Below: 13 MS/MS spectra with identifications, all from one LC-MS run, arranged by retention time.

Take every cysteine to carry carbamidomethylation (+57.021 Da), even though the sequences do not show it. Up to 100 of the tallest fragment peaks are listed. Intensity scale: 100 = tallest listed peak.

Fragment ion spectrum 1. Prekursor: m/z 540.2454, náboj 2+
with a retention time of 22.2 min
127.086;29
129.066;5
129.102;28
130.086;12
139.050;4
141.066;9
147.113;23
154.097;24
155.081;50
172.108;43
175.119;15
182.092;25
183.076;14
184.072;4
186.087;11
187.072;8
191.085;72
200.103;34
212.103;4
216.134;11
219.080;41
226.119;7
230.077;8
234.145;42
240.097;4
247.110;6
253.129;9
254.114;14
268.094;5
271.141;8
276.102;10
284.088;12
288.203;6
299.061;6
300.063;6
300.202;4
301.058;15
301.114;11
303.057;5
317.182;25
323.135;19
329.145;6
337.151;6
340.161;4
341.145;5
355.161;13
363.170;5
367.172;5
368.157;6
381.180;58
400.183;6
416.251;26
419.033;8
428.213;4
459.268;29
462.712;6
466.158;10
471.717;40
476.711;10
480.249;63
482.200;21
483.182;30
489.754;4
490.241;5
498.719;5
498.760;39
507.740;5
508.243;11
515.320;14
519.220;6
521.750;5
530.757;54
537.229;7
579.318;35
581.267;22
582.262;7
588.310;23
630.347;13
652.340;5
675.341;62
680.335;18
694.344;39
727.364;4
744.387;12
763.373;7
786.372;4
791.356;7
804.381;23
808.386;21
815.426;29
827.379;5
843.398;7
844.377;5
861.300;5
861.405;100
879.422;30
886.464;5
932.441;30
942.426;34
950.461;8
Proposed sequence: M(+15.99)AGESEGNLR
Probability correct: 99%
Competing matches: none close
Modified residues: oxidation on M1 | Chemical formula: C41H70N14O18S
Fragment matches: 155.081 is b2-64, 175.119 is y1, 191.085 is a2, 212.103 is b3-64, 219.080 is b2, 276.102 is b3, 288.203 is y2, 301.114 is internal EGN, 341.145 is b4-64, 459.268 is y4, 508.243 is precursor-64^2, 588.310 is y5, 675.341 is y6, 786.372 is y7-18, 804.381 is y7, 843.398 is y8-18, 844.377 is y8-17, 861.405 is y8, 932.441 is y9
Looks chimeric with: QAANDVVM(+15.99)SK (2+, m/z 539.76): 147.113 is y1, 200.103 is b2, 234.145 is y2, 271.141 is b3, 381.180 is y3, 480.249 is y4, 579.318 is y5, 694.344 is y6, 808.386 is y7, 879.422 is y8, 950.461 is y9

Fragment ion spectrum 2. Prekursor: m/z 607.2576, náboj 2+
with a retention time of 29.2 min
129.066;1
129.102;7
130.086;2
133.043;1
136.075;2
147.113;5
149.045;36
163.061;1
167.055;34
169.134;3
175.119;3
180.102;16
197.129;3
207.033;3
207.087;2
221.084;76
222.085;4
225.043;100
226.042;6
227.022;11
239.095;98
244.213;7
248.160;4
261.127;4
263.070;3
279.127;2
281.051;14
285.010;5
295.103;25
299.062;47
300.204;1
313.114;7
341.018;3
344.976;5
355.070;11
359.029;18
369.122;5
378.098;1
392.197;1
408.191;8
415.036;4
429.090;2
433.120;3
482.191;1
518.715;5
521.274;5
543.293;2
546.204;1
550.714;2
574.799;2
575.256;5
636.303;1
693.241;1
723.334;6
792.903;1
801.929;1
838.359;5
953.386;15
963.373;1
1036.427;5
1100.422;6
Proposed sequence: IM(+15.99)DDSDICTK
Probability correct: 90%
Competing matches: none close
Modified residues: oxidation on M2 | Chemical formula: C47H80N12O21S2
Fragment matches: 129.102 is y1-18, 130.086 is y1-17, 133.043 is imm. C(cam), 147.113 is y1, 197.129 is b2-64, 248.160 is y2, 261.127 is b2, 408.191 is y3, 518.715 is y9-64^2, 521.274 is y4, 550.714 is y9^2, 575.256 is precursor-64^2, 636.303 is y5, 693.241 is b6, 723.334 is y6, 838.359 is y7, 953.386 is y8, 1036.427 is y9-64, 1100.422 is y9

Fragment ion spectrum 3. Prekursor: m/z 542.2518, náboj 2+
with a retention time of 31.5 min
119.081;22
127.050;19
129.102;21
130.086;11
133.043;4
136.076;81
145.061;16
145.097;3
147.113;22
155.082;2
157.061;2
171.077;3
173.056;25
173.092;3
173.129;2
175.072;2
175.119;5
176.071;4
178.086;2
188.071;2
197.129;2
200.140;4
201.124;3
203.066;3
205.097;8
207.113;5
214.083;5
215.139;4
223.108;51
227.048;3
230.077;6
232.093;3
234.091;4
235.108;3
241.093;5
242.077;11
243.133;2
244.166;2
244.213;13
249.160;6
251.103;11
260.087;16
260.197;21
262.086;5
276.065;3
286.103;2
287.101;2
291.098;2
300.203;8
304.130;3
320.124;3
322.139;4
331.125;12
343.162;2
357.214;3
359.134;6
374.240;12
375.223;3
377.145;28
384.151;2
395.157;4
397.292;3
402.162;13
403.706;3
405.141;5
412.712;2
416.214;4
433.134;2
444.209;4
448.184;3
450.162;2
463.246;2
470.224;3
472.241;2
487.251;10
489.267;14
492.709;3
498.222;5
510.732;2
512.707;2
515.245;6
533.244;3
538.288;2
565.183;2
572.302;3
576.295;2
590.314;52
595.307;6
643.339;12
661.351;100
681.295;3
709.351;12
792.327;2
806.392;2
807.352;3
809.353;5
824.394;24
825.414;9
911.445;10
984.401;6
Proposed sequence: GDSYATDNIK
Probability correct: 99%
Competing matches: none close
Modified residues: none | Chemical formula: C45H70N12O19
Fragment matches: 129.102 is y1-18, 130.086 is y1-17, 136.076 is imm. Y, 145.061 is a2, 145.097 is internal AT-28, 147.113 is y1, 155.082 is internal AT-18, 173.056 is b2, 173.092 is internal AT, 175.072 is internal DS-28, 203.066 is internal DS, 207.113 is internal YA-28, 223.108 is internal SY-28, 230.077 is internal DN, 232.093 is a3, 235.108 is internal YA, 242.077 is b3-18, 251.103 is internal SY, 260.087 is b3, 260.197 is y2, 304.130 is internal SYA-18, 322.139 is internal SYA, 331.125 is internal TDN, 343.162 is internal DNI, 357.214 is y3-17, 374.240 is y3, 402.162 is internal ATDN, 403.706 is y7-18^2, 405.141 is b4-18, 412.712 is y7^2, 444.209 is internal TDNI, 472.241 is y4-17, 489.267 is y4, 533.244 is precursor-18^2, 572.302 is y5-18, 590.314 is y5, 643.339 is y6-18, 661.351 is y6, 911.445 is y8
Looks chimeric with: TCDNGYDLK (2+, m/z 543.23): 262.086 is b2, 375.223 is y3, 538.288 is y4, 595.307 is y5, 709.351 is y6

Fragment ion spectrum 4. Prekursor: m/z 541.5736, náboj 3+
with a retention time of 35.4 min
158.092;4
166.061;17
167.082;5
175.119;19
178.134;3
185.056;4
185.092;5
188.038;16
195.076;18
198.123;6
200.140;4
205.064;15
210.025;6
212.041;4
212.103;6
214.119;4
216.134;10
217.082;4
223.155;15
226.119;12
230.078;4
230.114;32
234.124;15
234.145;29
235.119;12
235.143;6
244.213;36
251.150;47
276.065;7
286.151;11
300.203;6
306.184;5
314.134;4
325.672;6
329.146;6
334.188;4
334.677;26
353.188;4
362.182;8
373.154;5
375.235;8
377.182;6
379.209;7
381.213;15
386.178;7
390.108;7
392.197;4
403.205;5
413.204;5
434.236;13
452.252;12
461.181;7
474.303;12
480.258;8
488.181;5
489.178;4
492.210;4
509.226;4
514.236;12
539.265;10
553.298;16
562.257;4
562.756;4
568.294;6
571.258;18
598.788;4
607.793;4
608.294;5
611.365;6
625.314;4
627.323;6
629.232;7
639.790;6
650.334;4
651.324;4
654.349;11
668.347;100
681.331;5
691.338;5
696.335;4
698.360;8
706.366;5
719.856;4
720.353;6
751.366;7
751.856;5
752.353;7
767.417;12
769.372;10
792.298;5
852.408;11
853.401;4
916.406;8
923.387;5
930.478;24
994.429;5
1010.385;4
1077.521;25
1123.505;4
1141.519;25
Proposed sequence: GM(+15.99)CDGGVYVPHSATR
Probability correct: 99%
Competing matches: none close
Modified residues: oxidation on M2 | Chemical formula: C66H103N21O23S2
Fragment matches: 158.092 is y1-17, 175.119 is y1, 205.064 is b2, 214.119 is internal GGV, 230.078 is internal DGG, 286.151 is y5^2, 325.672 is y6-18^2, 329.146 is internal DGGV, 334.188 is internal VPH, 334.677 is y6^2, 377.182 is internal GGVY, 390.108 is internal CDGG, 434.236 is y4, 629.232 is b7-64, 650.334 is y6-18, 651.324 is y6-17, 668.347 is y6, 767.417 is y7, 792.298 is b8-64, 930.478 is y8
Looks chimeric with: TQLHPQM(+15.99)DTTAFSK (3+, m/z 540.93): 230.114 is b2, 234.145 is y2, 381.213 is y3, 452.252 is y4, 480.258 is b4, 553.298 is y5, 654.349 is y6, 769.372 is y7, 852.408 is b7, 916.406 is y8, 1141.519 is y10

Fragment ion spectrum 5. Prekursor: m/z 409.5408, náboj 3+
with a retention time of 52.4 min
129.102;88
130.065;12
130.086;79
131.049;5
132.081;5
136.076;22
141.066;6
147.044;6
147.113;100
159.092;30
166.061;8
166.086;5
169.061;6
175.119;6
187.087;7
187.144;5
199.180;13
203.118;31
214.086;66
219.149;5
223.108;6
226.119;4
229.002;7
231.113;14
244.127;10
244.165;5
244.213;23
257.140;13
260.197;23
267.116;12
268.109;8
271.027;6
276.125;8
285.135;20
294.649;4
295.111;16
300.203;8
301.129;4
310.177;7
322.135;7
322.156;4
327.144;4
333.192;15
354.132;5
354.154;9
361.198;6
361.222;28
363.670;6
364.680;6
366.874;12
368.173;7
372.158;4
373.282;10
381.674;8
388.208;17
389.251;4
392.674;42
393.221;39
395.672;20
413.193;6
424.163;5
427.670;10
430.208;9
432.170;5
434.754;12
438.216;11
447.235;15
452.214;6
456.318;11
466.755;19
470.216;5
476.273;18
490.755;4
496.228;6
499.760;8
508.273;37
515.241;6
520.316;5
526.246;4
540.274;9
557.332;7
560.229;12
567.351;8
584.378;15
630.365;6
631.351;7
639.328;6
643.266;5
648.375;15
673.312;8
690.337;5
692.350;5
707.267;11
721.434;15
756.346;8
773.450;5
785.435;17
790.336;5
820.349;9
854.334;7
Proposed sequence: FM(+15.99)FHQM(+15.99)LLK
Probability correct: 99%
Competing matches: none close
Modified residues: oxidation on M2 and oxidation on M6 | Chemical formula: C57H87N13O13S2
Fragment matches: 129.102 is y1-18, 130.086 is y1-17, 147.113 is y1, 187.144 is y3^2, 231.113 is b2-64, 260.197 is y2, 267.116 is a2, 295.111 is b2, 354.154 is b5^2, 361.222 is y6-64^2, 373.282 is y3, 388.208 is precursor-64^3, 393.221 is y6^2, 413.193 is internal FHQ, 427.670 is b6^2, 432.170 is internal M(+15.99)FH, 434.754 is y7-64^2, 456.318 is y4-64, 466.755 is y7^2, 508.273 is y8-64^2, 515.241 is b4-64, 520.316 is y4, 526.246 is internal HQM(+15.99)L, 540.274 is y8^2, 560.229 is internal M(+15.99)FHQ, 584.378 is y5-64, 631.351 is y5-17, 648.375 is y5, 721.434 is y6-64, 785.435 is y6, 790.336 is b6-64, 854.334 is b6

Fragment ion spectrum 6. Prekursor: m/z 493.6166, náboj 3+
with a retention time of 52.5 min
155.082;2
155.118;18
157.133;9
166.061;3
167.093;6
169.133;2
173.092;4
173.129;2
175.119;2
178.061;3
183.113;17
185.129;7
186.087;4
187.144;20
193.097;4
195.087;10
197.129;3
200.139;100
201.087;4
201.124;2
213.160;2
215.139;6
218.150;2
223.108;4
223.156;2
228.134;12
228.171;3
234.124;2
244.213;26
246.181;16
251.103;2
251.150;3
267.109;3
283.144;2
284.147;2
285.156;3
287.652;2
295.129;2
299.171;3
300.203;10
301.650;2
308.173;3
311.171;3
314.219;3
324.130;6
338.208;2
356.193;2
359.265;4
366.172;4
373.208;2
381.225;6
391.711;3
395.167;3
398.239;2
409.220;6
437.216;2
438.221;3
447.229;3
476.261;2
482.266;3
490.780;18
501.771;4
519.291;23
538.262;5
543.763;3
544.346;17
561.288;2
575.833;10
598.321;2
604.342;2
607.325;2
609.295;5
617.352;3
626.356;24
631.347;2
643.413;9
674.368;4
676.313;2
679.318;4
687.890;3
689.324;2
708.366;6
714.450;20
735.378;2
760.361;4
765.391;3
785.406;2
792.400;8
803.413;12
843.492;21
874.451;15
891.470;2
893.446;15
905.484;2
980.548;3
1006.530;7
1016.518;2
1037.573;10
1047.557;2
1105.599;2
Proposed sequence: NITLGHEAVGQIVK
Probability correct: 99%
Competing matches: none close
Modified residues: none | Chemical formula: C65H111N19O20
Fragment matches: 167.093 is internal GH-28, 173.092 is internal EA-28, 186.087 is internal GQ, 187.144 is internal IT-28, 195.087 is internal GH, 197.129 is internal IT-18, 200.139 is a2, 201.087 is internal EA, 213.160 is internal IV, 215.139 is internal IT, 228.134 is b2, 228.171 is y2-18, 246.181 is y2, 267.109 is internal HE, 285.156 is internal VGQ, 299.171 is internal GQI, 308.173 is internal LGH, 311.171 is b3-18, 324.130 is internal GHE, 356.193 is internal AVGQ, 359.265 is y3, 395.167 is internal GHEA, 398.239 is internal VGQI, 409.220 is internal TLGH, 437.216 is internal LGHE, 482.266 is b5-17, 490.780 is y9^2, 519.291 is y10^2, 544.346 is y5, 575.833 is y11^2, 617.352 is y12-18^2, 626.356 is y12^2, 643.413 is y6, 714.450 is y7, 765.391 is b7, 843.492 is y8, 980.548 is y9, 1037.573 is y10
Looks chimeric with: IAELDDLAK (2+, m/z 494.27): 185.129 is b2, 218.150 is y2, 561.288 is y5, 674.368 is y6, 803.413 is y7, 874.451 is y8

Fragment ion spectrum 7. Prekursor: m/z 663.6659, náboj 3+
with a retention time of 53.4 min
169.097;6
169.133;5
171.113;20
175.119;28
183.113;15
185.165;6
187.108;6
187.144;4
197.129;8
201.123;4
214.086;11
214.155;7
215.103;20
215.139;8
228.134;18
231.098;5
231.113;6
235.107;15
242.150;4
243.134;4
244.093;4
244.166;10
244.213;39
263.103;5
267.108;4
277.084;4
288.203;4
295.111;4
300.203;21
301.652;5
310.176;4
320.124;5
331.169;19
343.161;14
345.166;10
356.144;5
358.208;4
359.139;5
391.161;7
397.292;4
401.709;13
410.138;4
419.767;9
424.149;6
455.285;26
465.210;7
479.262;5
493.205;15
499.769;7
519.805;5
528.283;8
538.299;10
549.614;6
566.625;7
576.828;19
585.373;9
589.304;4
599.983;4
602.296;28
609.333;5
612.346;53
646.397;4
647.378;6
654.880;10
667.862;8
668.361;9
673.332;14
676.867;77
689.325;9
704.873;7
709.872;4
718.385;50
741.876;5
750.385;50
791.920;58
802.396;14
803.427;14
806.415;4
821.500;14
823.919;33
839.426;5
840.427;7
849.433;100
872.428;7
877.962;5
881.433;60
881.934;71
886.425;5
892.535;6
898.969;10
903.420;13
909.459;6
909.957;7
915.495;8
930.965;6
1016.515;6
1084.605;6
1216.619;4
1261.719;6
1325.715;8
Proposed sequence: GAVDFM(+15.99)EANEAPRPVTIR
Probability correct: 99%
Competing matches: none close
Modified residues: oxidation on M6 | Chemical formula: C85H137N25O28S
Fragment matches: 175.119 is y1, 228.134 is b3, 288.203 is y2, 343.161 is b4, 410.138 is internal DFM(+15.99), 419.767 is y7^2, 455.285 is y8^2, 519.805 is y9^2, 576.828 is y10^2, 585.373 is y5, 612.346 is y11^2, 667.862 is y12-18^2, 668.361 is y12-18^2 iso1, 676.867 is y12^2, 718.385 is y13-64^2, 741.876 is y13-17^2, 750.385 is y13^2, 791.920 is y14-64^2, 821.500 is y7-17, 823.919 is y14^2, 849.433 is y15-64^2, 872.428 is y15-18^2, 881.433 is y15^2, 881.934 is y15^2 iso1, 892.535 is y8-17, 898.969 is y16-64^2, 930.965 is y16^2

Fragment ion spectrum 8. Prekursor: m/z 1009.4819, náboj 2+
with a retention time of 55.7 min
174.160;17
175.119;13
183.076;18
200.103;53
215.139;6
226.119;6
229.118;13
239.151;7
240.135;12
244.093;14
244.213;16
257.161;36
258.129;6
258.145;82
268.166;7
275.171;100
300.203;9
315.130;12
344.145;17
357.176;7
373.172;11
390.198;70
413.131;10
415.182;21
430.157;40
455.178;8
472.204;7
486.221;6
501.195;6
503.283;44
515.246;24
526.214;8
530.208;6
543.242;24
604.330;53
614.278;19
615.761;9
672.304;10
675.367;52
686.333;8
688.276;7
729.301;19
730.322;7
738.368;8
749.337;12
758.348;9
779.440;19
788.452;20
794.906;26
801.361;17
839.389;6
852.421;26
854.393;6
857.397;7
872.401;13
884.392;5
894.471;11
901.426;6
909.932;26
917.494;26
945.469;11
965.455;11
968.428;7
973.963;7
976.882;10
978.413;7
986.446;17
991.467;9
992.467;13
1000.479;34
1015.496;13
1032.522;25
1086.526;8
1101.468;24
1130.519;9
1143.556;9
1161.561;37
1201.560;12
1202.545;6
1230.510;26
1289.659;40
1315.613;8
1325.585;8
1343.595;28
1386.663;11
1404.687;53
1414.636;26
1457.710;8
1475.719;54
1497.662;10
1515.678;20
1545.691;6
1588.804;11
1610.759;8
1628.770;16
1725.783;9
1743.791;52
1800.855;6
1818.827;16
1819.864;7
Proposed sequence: AQDDLADKEDELATLDQK
Probability correct: 99%
Competing matches: none close
Modified residues: none | Chemical formula: C83H136N22O36
Fragment matches: 183.076 is b2-17, 200.103 is b2, 215.139 is internal TL, 229.118 is internal DL, 244.093 is internal QD, 257.161 is y2-18, 258.145 is y2-17, 275.171 is y2, 315.130 is b3, 344.145 is internal DDL, 357.176 is internal LDQ, 373.172 is y3-17, 390.198 is y3, 413.131 is b4-17, 415.182 is internal DDLA, 430.157 is b4, 472.204 is internal QDDL, 503.283 is y4, 515.246 is a5, 526.214 is b5-17, 543.242 is b5, 604.330 is y5, 614.278 is b6, 615.761 is b11^2, 672.304 is b12^2, 675.367 is y6, 729.301 is b7, 738.368 is y13^2, 749.337 is b14-18^2, 758.348 is b14^2, 788.452 is y7, 794.906 is y14^2, 839.389 is b8-18, 852.421 is y15^2, 857.397 is b8, 872.401 is b16^2, 901.426 is y16-17^2, 909.932 is y16^2, 917.494 is y8, 965.455 is y17-17^2, 968.428 is b9-18, 973.963 is y17^2, 986.446 is b9, 1000.479 is precursor-18^2, 1015.496 is y9-17, 1032.522 is y9, 1101.468 is b10, 1143.556 is y10-18, 1161.561 is y10, 1230.510 is b11, 1289.659 is y11, 1325.585 is b12-18, 1343.595 is b12, 1386.663 is y12-18, 1404.687 is y12, 1414.636 is b13, 1457.710 is y13-18, 1475.719 is y13, 1497.662 is b14-18, 1515.678 is b14, 1588.804 is y14, 1610.759 is b15-18, 1628.770 is b15, 1725.783 is b16-18, 1743.791 is b16, 1800.855 is y16-18

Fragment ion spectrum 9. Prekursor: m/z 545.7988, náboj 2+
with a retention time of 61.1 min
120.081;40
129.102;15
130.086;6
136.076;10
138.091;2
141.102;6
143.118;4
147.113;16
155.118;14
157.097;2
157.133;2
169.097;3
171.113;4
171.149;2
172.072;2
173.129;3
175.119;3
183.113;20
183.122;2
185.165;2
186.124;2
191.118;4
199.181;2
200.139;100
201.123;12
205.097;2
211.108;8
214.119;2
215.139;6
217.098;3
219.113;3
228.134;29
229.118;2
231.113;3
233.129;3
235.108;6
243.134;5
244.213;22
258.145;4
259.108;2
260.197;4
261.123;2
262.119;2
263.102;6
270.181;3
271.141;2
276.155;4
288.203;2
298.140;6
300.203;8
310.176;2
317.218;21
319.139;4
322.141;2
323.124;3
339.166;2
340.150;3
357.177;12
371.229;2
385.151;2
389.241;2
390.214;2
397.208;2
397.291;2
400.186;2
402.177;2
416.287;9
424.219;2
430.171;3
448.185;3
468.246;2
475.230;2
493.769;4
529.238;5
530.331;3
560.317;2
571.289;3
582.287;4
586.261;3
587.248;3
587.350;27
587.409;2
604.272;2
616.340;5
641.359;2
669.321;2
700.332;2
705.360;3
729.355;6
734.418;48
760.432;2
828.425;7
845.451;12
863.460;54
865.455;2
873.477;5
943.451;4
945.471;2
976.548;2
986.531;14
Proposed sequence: NLEFGNVGLK
Probability correct: 99%
Competing matches: none close
Modified residues: none | Chemical formula: C49H79N13O15
Fragment matches: 120.081 is imm. F, 129.102 is y1-18, 130.086 is y1-17, 143.118 is internal GL-28, 147.113 is y1, 157.097 is internal VG, 171.113 is internal GL, 172.072 is internal GN, 186.124 is internal NV-28, 200.139 is a2, 205.097 is internal FG, 211.108 is b2-17, 214.119 is internal NV, 215.139 is internal LE-28, 228.134 is b2, 243.134 is internal LE, 260.197 is y2, 270.181 is internal VGL, 271.141 is internal GNV, 317.218 is y3, 319.139 is internal FGN, 339.166 is b3-18, 340.150 is b3-17, 357.177 is b3, 416.287 is y4, 448.185 is internal EFGN, 530.331 is y5, 587.350 is y6, 734.418 is y7, 845.451 is y8-18, 863.460 is y8, 976.548 is y9

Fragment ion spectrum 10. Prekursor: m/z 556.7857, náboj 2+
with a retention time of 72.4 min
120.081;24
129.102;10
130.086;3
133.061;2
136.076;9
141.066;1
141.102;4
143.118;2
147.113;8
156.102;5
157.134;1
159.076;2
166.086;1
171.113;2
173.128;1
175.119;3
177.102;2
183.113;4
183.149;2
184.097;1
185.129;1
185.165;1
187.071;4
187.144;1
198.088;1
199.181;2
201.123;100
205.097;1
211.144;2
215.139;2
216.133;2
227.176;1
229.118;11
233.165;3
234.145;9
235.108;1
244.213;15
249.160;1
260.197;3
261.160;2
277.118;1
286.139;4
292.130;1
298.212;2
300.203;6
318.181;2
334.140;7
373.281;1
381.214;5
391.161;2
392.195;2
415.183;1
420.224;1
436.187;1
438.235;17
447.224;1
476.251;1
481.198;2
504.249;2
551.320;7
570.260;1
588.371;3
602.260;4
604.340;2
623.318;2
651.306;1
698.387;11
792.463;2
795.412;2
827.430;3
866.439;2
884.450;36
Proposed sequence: DIGEFIGFSK
Probability correct: 99%
Competing matches: none close
Modified residues: none | Chemical formula: C52H77N11O16
Fragment matches: 120.081 is imm. F, 129.102 is y1-18, 130.086 is y1-17, 143.118 is internal IG-28, 147.113 is y1, 159.076 is internal GE-28, 171.113 is internal IG, 177.102 is internal GF-28, 187.071 is internal GE, 201.123 is a2, 205.097 is internal GF, 216.133 is y2-18, 229.118 is b2, 233.165 is internal FI-28, 234.145 is y2, 235.108 is internal FS, 261.160 is internal FI, 277.118 is internal EF, 286.139 is b3, 292.130 is internal GFS, 318.181 is internal FIG, 334.140 is internal GEF, 381.214 is y3, 415.183 is b4, 420.224 is y4-18, 438.235 is y4, 447.224 is internal IGEF, 551.320 is y5, 698.387 is y6, 827.430 is y7, 866.439 is y8-18, 884.450 is y8

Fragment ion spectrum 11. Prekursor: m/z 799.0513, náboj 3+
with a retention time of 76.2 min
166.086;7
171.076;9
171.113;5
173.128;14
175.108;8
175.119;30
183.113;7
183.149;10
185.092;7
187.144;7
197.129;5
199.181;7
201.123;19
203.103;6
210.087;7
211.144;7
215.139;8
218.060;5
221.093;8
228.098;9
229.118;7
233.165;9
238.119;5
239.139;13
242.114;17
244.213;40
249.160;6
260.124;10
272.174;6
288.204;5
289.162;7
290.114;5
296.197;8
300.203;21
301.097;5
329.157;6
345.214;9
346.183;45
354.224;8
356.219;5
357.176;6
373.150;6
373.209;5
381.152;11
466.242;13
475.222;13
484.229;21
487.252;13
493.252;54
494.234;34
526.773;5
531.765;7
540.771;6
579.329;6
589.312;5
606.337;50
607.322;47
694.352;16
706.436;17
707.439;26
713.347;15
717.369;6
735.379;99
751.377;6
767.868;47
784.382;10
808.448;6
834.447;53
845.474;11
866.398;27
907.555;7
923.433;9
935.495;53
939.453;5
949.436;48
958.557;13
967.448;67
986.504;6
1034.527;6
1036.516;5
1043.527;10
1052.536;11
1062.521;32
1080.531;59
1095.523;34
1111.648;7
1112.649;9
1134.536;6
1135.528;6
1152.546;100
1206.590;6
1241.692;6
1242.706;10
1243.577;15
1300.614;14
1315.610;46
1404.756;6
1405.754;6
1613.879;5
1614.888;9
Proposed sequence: AGDHLISGDTLYGCTVELFGNR
Probability correct: 99%
Competing matches: none close
Modified residues: only the fixed ones | Chemical formula: C103H159N29O35S
Fragment matches: 173.128 is internal IS-28, 175.119 is y1, 183.113 is internal IS-18, 187.144 is internal TL-28, 197.129 is internal TL-18, 201.123 is internal IS, 215.139 is internal TL, 218.060 is internal GC, 221.093 is internal YG, 229.118 is internal VE, 289.162 is y2, 329.157 is y3-17, 346.183 is y3, 381.152 is b4, 466.242 is a5, 475.222 is b10-18^2, 484.229 is b10^2, 493.252 is y4, 494.234 is b5, 531.765 is b11-18^2, 540.771 is b11^2, 579.329 is a6, 589.312 is b6-18, 606.337 is y5, 607.322 is b6, 694.352 is b7, 717.369 is y6-18, 735.379 is y6, 751.377 is b8, 834.447 is y7, 866.398 is b9, 935.495 is y8, 939.453 is a10, 949.436 is b10-18, 967.448 is b10, 1052.536 is a11, 1062.521 is b11-18, 1080.531 is b11, 1095.523 is y9, 1134.536 is y10-18, 1135.528 is y10-17, 1152.546 is y10, 1300.614 is b13, 1315.610 is y11

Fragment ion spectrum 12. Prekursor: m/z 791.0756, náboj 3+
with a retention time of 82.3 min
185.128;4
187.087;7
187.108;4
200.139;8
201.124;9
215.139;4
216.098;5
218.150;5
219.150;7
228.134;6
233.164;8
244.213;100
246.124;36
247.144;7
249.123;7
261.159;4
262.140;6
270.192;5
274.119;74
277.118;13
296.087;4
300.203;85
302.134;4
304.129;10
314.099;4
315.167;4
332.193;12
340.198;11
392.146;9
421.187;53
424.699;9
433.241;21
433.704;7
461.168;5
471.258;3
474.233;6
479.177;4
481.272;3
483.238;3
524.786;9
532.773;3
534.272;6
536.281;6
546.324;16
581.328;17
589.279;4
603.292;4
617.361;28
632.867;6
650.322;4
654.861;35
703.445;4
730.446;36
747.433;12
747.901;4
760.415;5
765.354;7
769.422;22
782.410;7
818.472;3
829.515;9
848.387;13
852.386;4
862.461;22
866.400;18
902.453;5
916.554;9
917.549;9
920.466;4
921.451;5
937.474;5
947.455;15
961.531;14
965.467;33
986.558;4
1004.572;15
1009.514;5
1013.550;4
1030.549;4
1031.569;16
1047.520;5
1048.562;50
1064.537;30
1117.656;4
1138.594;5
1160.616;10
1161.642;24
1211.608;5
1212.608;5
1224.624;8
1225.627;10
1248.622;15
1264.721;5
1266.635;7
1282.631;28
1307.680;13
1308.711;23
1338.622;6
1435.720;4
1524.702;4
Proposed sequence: LGHDINDTVVFEDSVLALTNAK
Probability correct: 99%
Competing matches: none close
Modified residues: none | Chemical formula: C104H167N27O36
Fragment matches: 200.139 is y2-18, 201.124 is y2-17, 218.150 is y2, 302.134 is internal DSV, 315.167 is y3-17, 332.193 is y3, 392.146 is internal FED, 424.699 is b8-18^2, 433.241 is y4, 433.704 is b8^2, 474.233 is b9-18^2, 479.177 is internal FEDS, 483.238 is b9^2, 532.773 is b10^2, 536.281 is b5, 546.324 is y5, 617.361 is y6, 650.322 is b6, 730.446 is y7, 765.354 is b7, 829.515 is y8, 848.387 is b8-18, 866.400 is b8, 916.554 is y9, 917.549 is y9 iso1, 937.474 is a9, 947.455 is b9-18, 965.467 is b9, 1031.569 is y10, 1047.520 is b10-17, 1064.537 is b10, 1160.616 is y11, 1211.608 is b11, 1212.608 is b11 iso1, 1307.680 is y12, 1524.702 is b14-18

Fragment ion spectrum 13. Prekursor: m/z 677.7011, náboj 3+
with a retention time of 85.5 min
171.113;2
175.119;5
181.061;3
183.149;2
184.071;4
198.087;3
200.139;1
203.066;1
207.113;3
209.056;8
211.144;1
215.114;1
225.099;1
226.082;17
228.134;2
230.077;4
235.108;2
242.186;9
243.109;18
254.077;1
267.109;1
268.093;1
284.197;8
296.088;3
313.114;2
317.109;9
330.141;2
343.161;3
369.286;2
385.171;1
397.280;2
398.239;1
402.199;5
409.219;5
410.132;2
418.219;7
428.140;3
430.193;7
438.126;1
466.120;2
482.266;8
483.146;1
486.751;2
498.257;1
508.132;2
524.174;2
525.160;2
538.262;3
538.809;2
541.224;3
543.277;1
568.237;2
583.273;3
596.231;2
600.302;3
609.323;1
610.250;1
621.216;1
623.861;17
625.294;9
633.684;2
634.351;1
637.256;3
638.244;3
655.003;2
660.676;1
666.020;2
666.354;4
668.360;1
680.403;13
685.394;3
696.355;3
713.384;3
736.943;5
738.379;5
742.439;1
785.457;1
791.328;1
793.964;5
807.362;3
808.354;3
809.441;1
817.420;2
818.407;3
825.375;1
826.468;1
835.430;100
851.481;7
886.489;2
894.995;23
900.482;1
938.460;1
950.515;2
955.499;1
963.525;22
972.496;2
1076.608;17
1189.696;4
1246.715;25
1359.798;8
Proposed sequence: NQSDNLLGLLKPLSESFR
Probability correct: 99%
Competing matches: none close
Modified residues: none | Chemical formula: C89H147N25O29
Fragment matches: 171.113 is internal LG, 175.119 is y1, 183.149 is internal PL-28, 200.139 is internal NL-28, 203.066 is internal SD, 207.113 is internal SF-28, 211.144 is internal PL, 215.114 is a2, 225.099 is b2-18, 226.082 is b2-17, 228.134 is internal NL, 230.077 is internal DN, 235.108 is internal SF, 242.186 is internal LK, 243.109 is b2, 284.197 is internal LLG, 313.114 is b3-17, 317.109 is internal SDN, 330.141 is b3, 343.161 is internal DNL, 397.280 is internal LLGL, 398.239 is internal NLLG, 409.219 is y3, 418.219 is y7^2, 428.140 is b4-17, 430.193 is internal SDNL, 482.266 is y8^2, 538.262 is y4, 538.809 is y9^2, 623.861 is y11^2, 625.294 is y5, 680.403 is y12^2, 736.943 is y13^2, 738.379 is y6, 785.457 is y14-17^2, 793.964 is y14^2, 817.420 is y7-18, 818.407 is y7-17, 825.375 is b8-17, 835.430 is y7, 851.481 is y15^2, 886.489 is y16-17^2, 894.995 is y16^2, 938.460 is b9-17, 950.515 is y17-17^2, 963.525 is y8, 1076.608 is y9, 1189.696 is y10, 1246.715 is y11, 1359.798 is y12

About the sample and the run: The origin of the sample is Entamoeba histolytica HM-1:IMSS. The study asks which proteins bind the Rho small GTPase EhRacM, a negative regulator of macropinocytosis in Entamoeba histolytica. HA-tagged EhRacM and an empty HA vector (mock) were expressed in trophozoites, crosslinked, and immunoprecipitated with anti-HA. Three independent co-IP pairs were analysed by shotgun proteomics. Sample details: strain: HM-1:IMSS; material: trophozoites; genotype: empty vector (pEhEx-HA mock); treatment: DSP crosslinking; medium: BIS medium; extract: anti-HA co-immunoprecipitation eluate. Proteins were proteolysed with trypsin. Which instrument? Orbitrap Fusion Lumos.